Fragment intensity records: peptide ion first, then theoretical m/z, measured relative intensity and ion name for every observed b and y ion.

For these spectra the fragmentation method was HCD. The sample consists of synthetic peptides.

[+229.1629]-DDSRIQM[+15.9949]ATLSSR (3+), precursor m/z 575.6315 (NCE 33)
175.119	222	y1
352.182	111	b4²⁺
460.224	999	b2
563.315	111	y5
633.335	666	y11²⁺
634.352	333	y6

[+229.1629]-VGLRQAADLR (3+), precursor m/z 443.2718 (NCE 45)
175.119	699	y1
288.203	999	y2
328.226	100	b4²⁺
329.239	160	b1
386.260	370	b2
392.256	60	b5²⁺
403.230	30	y3
427.774	20	b6²⁺
463.293	30	b7²⁺
474.267	30	y4
499.344	130	b3
520.806	70	b8²⁺
545.304	40	y5
655.445	40	b4
673.363	40	y6

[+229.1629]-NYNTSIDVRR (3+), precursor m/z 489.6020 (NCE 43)
166.114	40	y2²⁺
175.119	989	y1
215.648	619	y3²⁺
273.161	20	y4²⁺
331.220	30	y2
344.213	999	b1
373.219	20	y6²⁺
423.743	10	y7²⁺
430.288	80	y3
507.276	470	b2
545.315	30	y4
621.319	290	b3
722.367	50	b4
809.399	20	b5
1037.510	10	b7

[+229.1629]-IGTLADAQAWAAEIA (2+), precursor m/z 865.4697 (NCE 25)
203.139	132	y2
332.182	44	y3
343.254	29	b1
403.219	44	y4
474.256	29	y5
614.407	59	b4
660.335	29	y6
685.445	88	b5
800.472	147	b6
871.509	118	b7
999.567	338	b8
1070.604	999	b9
1256.684	220	b10
1327.721	118	b11
1398.758	88	b12
1527.800	44	b13

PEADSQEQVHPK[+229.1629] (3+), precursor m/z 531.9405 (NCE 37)
227.103	140	b2
237.168	20	y2²⁺
298.140	30	b3
305.697	50	y3²⁺
376.276	130	y1
413.167	40	b4
419.261	20	y5²⁺
473.328	999	y2
483.782	40	y6²⁺
591.327	80	y8²⁺
610.387	220	y3
648.841	50	y9²⁺
684.359	110	y10²⁺
709.456	70	y4
748.881	80	y11²⁺
757.300	30	b7
837.514	20	y5
885.358	50	b8
966.557	40	y6

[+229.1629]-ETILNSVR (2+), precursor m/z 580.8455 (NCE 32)
175.119	999	y1
274.187	110	y2
359.213	380	b1
361.219	70	y3
460.260	250	b2
475.262	70	y4
573.345	699	b3
588.346	140	y5
686.429	589	b4
701.430	150	y6
800.472	410	b5
802.478	519	y7
887.504	609	b6
986.572	260	b7